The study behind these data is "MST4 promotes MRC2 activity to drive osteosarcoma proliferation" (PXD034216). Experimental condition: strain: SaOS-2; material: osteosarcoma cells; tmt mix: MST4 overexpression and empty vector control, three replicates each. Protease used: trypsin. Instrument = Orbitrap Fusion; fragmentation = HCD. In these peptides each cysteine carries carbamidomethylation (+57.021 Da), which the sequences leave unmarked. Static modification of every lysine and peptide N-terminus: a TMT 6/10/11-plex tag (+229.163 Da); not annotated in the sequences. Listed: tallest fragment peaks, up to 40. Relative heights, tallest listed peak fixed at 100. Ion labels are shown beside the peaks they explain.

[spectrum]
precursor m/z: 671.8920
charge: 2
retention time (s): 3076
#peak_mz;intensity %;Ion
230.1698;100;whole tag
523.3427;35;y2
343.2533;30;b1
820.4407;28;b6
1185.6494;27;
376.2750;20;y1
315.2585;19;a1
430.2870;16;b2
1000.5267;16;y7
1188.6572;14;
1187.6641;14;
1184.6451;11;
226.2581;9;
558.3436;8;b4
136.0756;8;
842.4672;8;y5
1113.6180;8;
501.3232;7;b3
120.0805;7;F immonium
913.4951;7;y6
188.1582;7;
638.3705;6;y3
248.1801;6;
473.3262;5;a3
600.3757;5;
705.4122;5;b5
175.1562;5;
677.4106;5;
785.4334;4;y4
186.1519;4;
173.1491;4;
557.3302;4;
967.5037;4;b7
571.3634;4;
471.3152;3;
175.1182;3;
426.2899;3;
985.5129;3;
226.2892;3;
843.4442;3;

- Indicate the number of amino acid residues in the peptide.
  8 residues.

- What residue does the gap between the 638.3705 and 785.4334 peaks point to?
  For a gap of 147.0629, the match is phenylalanine (F), with residue mass 147.0684.

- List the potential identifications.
  LSAGFDFK (0.99)

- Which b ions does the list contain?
  b1, b2, b3, b4, b5, b6 and b7.

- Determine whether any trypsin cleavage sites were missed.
  No, none.

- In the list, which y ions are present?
  y1, y2, y3, y4, y5, y6 and y7.

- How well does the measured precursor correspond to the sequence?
  Theoretical m/z = 671.8922, thus error = -0.3 ppm.